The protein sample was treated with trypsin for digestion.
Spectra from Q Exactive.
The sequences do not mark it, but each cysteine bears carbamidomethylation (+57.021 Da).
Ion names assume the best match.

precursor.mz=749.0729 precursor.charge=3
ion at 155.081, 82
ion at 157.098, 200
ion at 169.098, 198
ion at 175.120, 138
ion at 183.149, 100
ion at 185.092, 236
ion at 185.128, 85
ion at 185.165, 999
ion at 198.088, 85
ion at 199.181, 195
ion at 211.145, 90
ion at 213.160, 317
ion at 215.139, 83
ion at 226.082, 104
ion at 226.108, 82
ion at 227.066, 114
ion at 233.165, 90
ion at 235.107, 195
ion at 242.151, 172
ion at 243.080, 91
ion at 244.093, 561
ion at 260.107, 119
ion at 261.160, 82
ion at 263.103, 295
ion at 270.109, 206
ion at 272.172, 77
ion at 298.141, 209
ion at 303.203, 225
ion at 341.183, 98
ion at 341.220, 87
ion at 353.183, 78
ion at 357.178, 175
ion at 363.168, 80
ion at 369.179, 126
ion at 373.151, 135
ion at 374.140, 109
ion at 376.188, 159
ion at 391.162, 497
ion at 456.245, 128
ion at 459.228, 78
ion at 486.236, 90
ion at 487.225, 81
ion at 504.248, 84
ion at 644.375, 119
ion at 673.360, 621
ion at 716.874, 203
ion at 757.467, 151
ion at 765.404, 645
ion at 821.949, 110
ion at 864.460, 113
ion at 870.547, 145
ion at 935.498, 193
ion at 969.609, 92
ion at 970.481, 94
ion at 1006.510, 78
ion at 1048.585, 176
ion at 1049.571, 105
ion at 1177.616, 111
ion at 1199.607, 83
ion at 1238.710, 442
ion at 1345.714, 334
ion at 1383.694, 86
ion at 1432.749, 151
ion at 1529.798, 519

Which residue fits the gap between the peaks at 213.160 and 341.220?
The spacing of 128.060 matches glutamine (Q), whose residue mass is 128.059.

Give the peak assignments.
int. GV 157.098 | int. PA 169.098 | int. LP-CO 183.149 | int. PS 185.092 | int. LA 185.128 | a2 185.165 | int. LP 211.145 | b2 213.160 | int. FL-CO 233.165 | int. DF-CO 235.107 | int. IQ 242.151 | int. QD 244.093 | int. FL 261.160 | int. DF 263.103 | int. PAE 298.141 | y3 303.203 | b3 341.220 | int. PSPA 353.183 | int. IQD 357.178 | int. DFL 376.188 | int. QDF 391.162 | b4 456.245 | int. IQDF 504.248 | y12^2 673.360 | y13^2 716.874 | y14^2 765.404 | y15^2 821.949 | y7 864.460 | y8 935.498 | y9 1048.585 | y10 1177.616 | y12 1345.714 | y13 1432.749 | y14 1529.798

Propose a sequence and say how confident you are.
VIQDFLPSPAELAFREEGVK, probability 99%

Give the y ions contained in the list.
y3, y7, y8, y9, y10, y12, y13, y14 and y15.

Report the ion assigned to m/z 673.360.
It is y12^2 at m/z 673.360: the last 12 residues (PAELAFREEGVK), charge 2+.